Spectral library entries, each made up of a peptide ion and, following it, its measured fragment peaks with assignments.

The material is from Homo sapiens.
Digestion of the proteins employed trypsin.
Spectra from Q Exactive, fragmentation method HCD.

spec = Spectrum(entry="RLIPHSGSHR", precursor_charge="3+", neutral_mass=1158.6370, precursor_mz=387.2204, mz_values=[127.0861, 129.1021, 136.0752, 138.0909, 141.1015, 143.1178, 145.0607, 147.1122, 155.1176, 157.1081, 158.0925, 166.0606, 167.0551, 167.0924, 169.0510, 175.1187, 183.1125, 183.1480, 189.0867, 200.1389, 201.1091, 201.1232, 207.1244, 211.1074, 211.1434, 213.0864, 225.0428, 225.0984, 226.0432, 227.0401, 229.1181, 229.6210, 235.1189, 239.0944, 241.0932, 242.1969, 243.1122, 253.1652, 270.1918, 271.1589, 272.1349, 273.1375, 280.1284, 282.1451, 286.1493, 287.2028, 289.7971, 295.1505, 295.1996, 297.0998, 298.1409, 299.0611, 300.6499, 301.0591, 304.1616, 309.1589, 309.1971, 312.1768, 318.8072, 331.6602, 338.7169, 340.6653, 341.1577, 352.1694, 352.7133, 355.0701, 355.2815, 361.5362, 365.6629, 369.1488, 375.5406, 377.6959, 380.1856, 381.2167, 383.2759, 389.1915, 399.2084, 401.2136, 415.7362, 423.2090, 434.1912, 439.2067, 452.3357, 456.2309, 458.2353, 463.2437, 470.2675, 480.3284, 483.2274, 518.7612, 525.2552, 526.2372, 527.2561, 543.2623, 545.2670, 589.3918, 617.3860, 662.3086, 680.3214, 777.3744], intensity_values=[46, 158, 57, 20, 38, 207, 104, 39, 21, 63, 84, 36, 144, 51, 20, 716, 425, 47, 41, 19, 140, 319, 62, 104, 56, 19, 195, 63, 121, 206, 50, 63, 107, 144, 173, 47, 45, 42, 154, 19, 53, 95, 68, 39, 38, 44, 54, 31, 192, 98, 67, 89, 21, 78, 42, 30, 174, 46, 22, 43, 19, 43, 43, 38, 36, 98, 268, 43, 37, 21, 59, 41, 38, 459, 1000, 22, 54, 307, 21, 46, 43, 45, 21, 282, 332, 43, 21, 332, 35, 20, 91, 76, 46, 890, 872, 20, 34, 20, 134, 42], ion=["b2-NH3++", "", "", "", "", "", "internal-SG", "", "", "y1-H2O+", "y1-NH3+", "", "", "", "", "y1+", "", "internal-IP-CO", "", "", "", "", "internal-PH-CO", "", "internal-IP", "", "", "internal-HS", "", "", "", "", "internal-PH", "", "", "a2+", "", "b2-NH3+", "b2+", "", "y5++", "", "", "", "", "", "", "y2-NH3+", "", "", "", "", "", "", "", "", "b5++", "y2+", "", "y6-H2O++", "", "y6++", "", "", "b6++", "", "a3+", "", "", "internal-HSGS", "", "", "y7-H2O++", "precursor-H2O+++", "b3+", "y7++", "y3+", "", "b8-H2O++", "", "", "y4-NH3+", "a4+", "y4+", "", "", "", "b4+", "", "", "y5-H2O+", "y5-NH3+", "", "y5+", "", "a5+", "b5+", "y6-H2O+", "y6+", "y7+"])
How sure: 0.99

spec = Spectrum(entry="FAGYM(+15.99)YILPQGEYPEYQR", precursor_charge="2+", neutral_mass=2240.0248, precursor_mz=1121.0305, mz_values=[129.1023, 136.0757, 140.7316, 140.8429, 143.1177, 144.0764, 153.2970, 153.4084, 159.0914, 175.1187, 193.0969, 219.1131, 226.1185, 256.0919, 273.1185, 276.1335, 283.1104, 292.1278, 301.1140, 303.1765, 311.1058, 368.1266, 396.1957, 411.2027, 424.1885, 439.1533, 464.1768, 466.2416, 472.2509, 474.1688, 503.1951, 507.2563, 522.2322, 531.1895, 537.2728, 541.2103, 542.2283, 552.2787, 557.2283, 558.2375, 559.2482, 574.2365, 586.2317, 602.2272, 616.2772, 634.2891, 635.3211, 644.2751, 651.3113, 654.2942, 657.3020, 670.2947, 675.3111, 676.2913, 685.2957, 687.3123, 692.3353, 699.3146, 704.2692, 715.3130, 721.3006, 749.2959, 757.3613, 764.3948, 770.3829, 798.3826, 807.4030, 812.3987, 817.3544, 828.4102, 829.3956, 834.3845, 844.3661, 855.3998, 862.3802, 889.8973, 911.4653, 947.4743, 948.4626, 975.4661, 984.4457, 1036.4722, 1041.4645, 1152.5110, 1169.5311, 1222.5468, 1248.5630, 1249.5579, 1266.5742, 1293.5918, 1362.6387, 1379.6591, 1408.6263, 1492.7404, 1655.8060, 1738.8256, 1739.8507, 1778.7822, 1802.8440, 1803.8396], intensity_values=[29, 43, 61, 38, 29, 35, 18, 15, 18, 74, 15, 38, 14, 16, 42, 49, 24, 28, 81, 25, 66, 69, 13, 48, 86, 29, 13, 45, 47, 16, 13, 15, 36, 31, 16, 29, 17, 16, 20, 29, 13, 18, 52, 41, 18, 15, 21, 35, 17, 24, 14, 17, 23, 14, 52, 19, 139, 30, 29, 51, 52, 67, 14, 13, 18, 57, 35, 14, 37, 24, 14, 65, 14, 91, 80, 13, 34, 20, 14, 36, 17, 29, 73, 18, 23, 25, 19, 42, 1000, 24, 14, 356, 24, 107, 93, 19, 20, 50, 13, 17], ion=["", "imm. Y", "", "", "", "", "", "", "", "y1+", "", "b2+", "internal-PQ", "", "", "b3+", "internal-YM(+15.99)-CO", "internal-YQ", "", "y2+", "internal-YM(+15.99)", "internal-GYM(+15.99)", "", "", "internal-M(+15.99)YI", "", "", "y3+", "", "internal-YM(+15.99)Y", "", "", "b5-CH4SO+", "internal-GYM(+15.99)Y", "internal-M(+15.99)YIL", "", "", "", "", "a5+", "", "", "b5+", "", "", "", "", "", "", "", "", "", "y5-NH3+", "", "b6-CH4SO+", "", "y5+", "", "", "", "a6+", "b6+", "", "", "", "b7-CH4SO+", "", "", "", "y13++", "", "a7+", "b7-H2O+", "y6+", "b7+", "", "b8-CH4SO+", "a8+", "", "b8+", "y7+", "", "y8+", "", "y9+", "", "y10-H2O+", "y10-NH3+", "y10+", "", "y11-NH3+", "y11+", "", "y12+", "y13+", "", "", "", "y14+", "y14+ isotope"])
How sure: 0.99

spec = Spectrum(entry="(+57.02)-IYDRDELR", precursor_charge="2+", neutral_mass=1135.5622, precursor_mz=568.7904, mz_values=[127.0865, 129.1025, 130.0862, 133.0430, 134.0814, 136.0756, 141.1022, 143.1179, 147.1129, 156.0479, 156.0769, 157.1085, 158.0926, 167.0812, 167.0932, 173.1286, 175.1188, 185.0913, 192.0692, 192.9988, 197.1282, 199.0719, 201.1235, 204.1350, 210.0253, 212.0412, 212.1034, 256.2014, 261.1576, 262.1508, 271.1754, 285.1191, 288.2029, 290.1459, 306.1814, 334.1752, 335.6728, 344.6906, 360.1559, 361.1816, 364.1834, 391.2006, 394.1955, 394.5303, 401.1825, 402.2027, 412.1975, 417.2459, 425.1936, 466.2159, 483.7379, 484.2303, 490.2641, 498.7472, 520.2693, 532.2764, 542.2709, 546.2793, 547.7742, 552.2535, 559.2577, 559.7878, 560.2769, 562.2643, 562.5953, 590.7895, 591.2985, 604.3076, 605.2977, 617.2582, 623.3198, 633.7764, 634.2841, 642.2892, 648.3510, 671.3449, 684.3318, 688.3420, 701.3571, 702.3470, 703.3328, 704.3293, 720.3314, 743.3665, 785.3691, 786.3740, 804.3605, 821.3788, 849.3731, 866.3875, 867.3903, 906.4269, 924.4408, 934.4601, 949.4362, 961.4438, 962.4574, 963.4481, 976.4363, 980.4642], intensity_values=[26, 98, 40, 69, 60, 77, 46, 1000, 28, 26, 28, 33, 112, 24, 102, 46, 570, 40, 26, 26, 40, 25, 25, 26, 244, 42, 26, 50, 56, 123, 36, 24, 514, 29, 137, 29, 35, 316, 27, 24, 68, 45, 77, 46, 26, 31, 23, 162, 23, 30, 31, 24, 49, 36, 23, 57, 81, 23, 25, 32, 24, 48, 86, 25, 38, 50, 37, 46, 57, 24, 39, 36, 38, 38, 36, 53, 29, 54, 78, 66, 24, 28, 167, 25, 28, 172, 24, 151, 321, 27, 30, 53, 32, 44, 295, 36, 88, 40, 35, 59], ion=["", "", "", "", "", "imm. Y", "", "a1+", "", "", "", "y1-H2O+", "y1-NH3+", "", "", "", "y1+", "", "", "", "", "", "", "", "", "", "", "", "", "", "y2-NH3+", "", "y2+", "", "a2+", "b2+", "", "y5++", "", "", "", "", "", "", "", "y6++", "", "y3+", "b6++", "", "y7++", "", "", "", "", "y4+", "", "", "", "", "", "precursor-H2O++", "precursor-NH3++", "", "", "", "", "", "b4+", "", "", "", "", "", "", "y5-NH3+", "", "", "", "", "", "", "b5+", "", "", "y6-NH3+", "", "a6+", "b6+", "", "", "", "", "a7+", "y7-NH3+", "", "b7+", "", "", ""])
How sure: 0.90

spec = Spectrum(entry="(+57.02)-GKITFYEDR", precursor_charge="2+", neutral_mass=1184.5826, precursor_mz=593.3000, mz_values=[127.0869, 129.1023, 132.0764, 133.0430, 136.0757, 139.0864, 141.1021, 143.1180, 147.1128, 149.0872, 157.0606, 157.1090, 158.0925, 167.0802, 167.0938, 169.0969, 171.0762, 173.1283, 175.1189, 181.0970, 184.1086, 186.1227, 197.1644, 198.1236, 212.1029, 223.1190, 226.1189, 231.1138, 240.1455, 243.1451, 244.6344, 249.1227, 257.1736, 259.1086, 270.1809, 273.1193, 273.1457, 274.1872, 282.1821, 290.1454, 297.1664, 311.1736, 314.1948, 328.2331, 338.2178, 344.1957, 356.2289, 360.1545, 369.1865, 388.2305, 389.2211, 419.1872, 426.2094, 447.2380, 516.2592, 533.7634, 536.2786, 555.2711, 565.2219, 570.7841, 573.2775, 582.2517, 599.2910, 604.8051, 617.3014, 653.3113, 661.8251, 662.8143, 667.3097, 667.8091, 674.3250, 686.3271, 701.8419, 704.3389, 710.3516, 729.3195, 737.3585, 761.3582, 763.3758, 773.3558, 786.3343, 790.3691, 791.3690, 812.3586, 821.3821, 830.3671, 833.8832, 860.3890, 877.4093, 923.4028, 925.4379, 926.4289, 936.4158, 943.4510, 951.3976, 1032.4753, 1092.5171, 1093.5015, 1147.5077, 1148.4985], intensity_values=[36, 950, 39, 199, 82, 35, 260, 75, 45, 50, 37, 28, 62, 41, 60, 46, 52, 40, 598, 132, 32, 37, 59, 680, 147, 34, 30, 41, 588, 496, 66, 56, 37, 31, 95, 30, 60, 350, 35, 167, 59, 27, 31, 43, 103, 32, 204, 40, 69, 177, 49, 49, 31, 33, 76, 112, 42, 78, 41, 29, 60, 158, 40, 75, 47, 40, 89, 49, 39, 41, 27, 37, 48, 48, 402, 248, 49, 34, 43, 70, 41, 44, 86, 29, 31, 985, 48, 29, 30, 37, 46, 30, 40, 1000, 29, 69, 42, 36, 45, 46], ion=["", "", "", "", "imm. Y", "", "", "", "", "", "", "y1-H2O+", "y1-NH3+", "", "", "", "", "", "y1+", "", "", "", "", "", "", "", "b2-NH3+", "", "", "b2+", "", "", "", "", "", "y2-NH3+", "", "", "", "y2+", "", "", "", "a3+", "b3-H2O+", "", "b3+", "", "", "", "", "y3+", "", "", "", "", "y8++", "", "y4-NH3+", "", "", "y4+", "", "", "", "", "", "", "", "", "", "", "", "", "", "y5+", "", "", "", "", "", "", "", "y6-H2O+", "", "y6+", "", "", "", "", "y7-H2O+", "y7-NH3+", "", "y7+", "", "", "", "", "", ""])
How sure: 0.85